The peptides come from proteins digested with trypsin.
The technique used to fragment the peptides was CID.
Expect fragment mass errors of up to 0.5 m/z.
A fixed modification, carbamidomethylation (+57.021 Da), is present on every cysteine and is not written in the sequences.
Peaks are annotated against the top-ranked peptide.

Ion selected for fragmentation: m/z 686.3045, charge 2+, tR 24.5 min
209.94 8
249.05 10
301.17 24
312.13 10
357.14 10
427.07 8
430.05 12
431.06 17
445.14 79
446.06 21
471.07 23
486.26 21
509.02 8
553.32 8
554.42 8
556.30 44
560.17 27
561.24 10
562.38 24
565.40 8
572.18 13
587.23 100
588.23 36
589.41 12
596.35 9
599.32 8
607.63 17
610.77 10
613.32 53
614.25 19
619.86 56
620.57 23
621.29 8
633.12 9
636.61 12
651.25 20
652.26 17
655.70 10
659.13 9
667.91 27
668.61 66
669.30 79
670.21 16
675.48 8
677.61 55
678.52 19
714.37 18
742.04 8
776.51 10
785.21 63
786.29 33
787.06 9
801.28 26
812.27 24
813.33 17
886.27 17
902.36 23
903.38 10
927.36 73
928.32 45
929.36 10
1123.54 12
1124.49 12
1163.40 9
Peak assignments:
209.94: b2-H2O
249.05: y2
357.14: b3
427.07: y4-H2O
445.14: y4
446.06: y4 isotope
486.26: b4
560.17: y5
561.24: y5 isotope
562.38: b10++
587.23: b5
588.23: b5 isotope
619.86: b11++
677.61: p-H2O++
785.21: y7
786.29: y7 isotope
812.27: b7
886.27: y8
927.36: b8
928.32: b8 isotope
1123.54: b10
Top hit: RAEETPQDPVDD
Confidence in the match: near certain, 99%
Mass error: -0.4 ppm
Intensity explained: 48%
Bonds covered: 7 of 11
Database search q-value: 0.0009